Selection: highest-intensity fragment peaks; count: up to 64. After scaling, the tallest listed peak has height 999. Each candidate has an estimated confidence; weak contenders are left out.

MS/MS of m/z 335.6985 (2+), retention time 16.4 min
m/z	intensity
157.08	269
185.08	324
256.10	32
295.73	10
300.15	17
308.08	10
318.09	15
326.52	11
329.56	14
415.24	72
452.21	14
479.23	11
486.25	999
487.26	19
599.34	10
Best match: ALAGGGPK, 90%
Precursor error: +2.2 ppm
Observed mass: 669.382 Da
Annotated peaks:
157.08	269	a2
185.08	324	b2
256.10	32	b3
295.73	10	none
300.15	17	none
308.08	10	none
318.09	15	none
326.52	11	none
329.56	14	none
415.24	72	y5
452.21	14	none
479.23	11	none
486.25	999	y6
487.26	19	y6+i
599.34	10	none

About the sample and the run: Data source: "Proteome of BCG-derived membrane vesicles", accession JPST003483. The specimen is from Mycobacterium tuberculosis variant bovis BCG. The sample: strain: BCG; material: membrane vesicles; extract: SDS-PAGE in-gel tryptic digest. Digested with trypsin. Spectra from LTQ Orbitrap Velos Pro. Expect fragment mass errors of up to 0.5 m/z.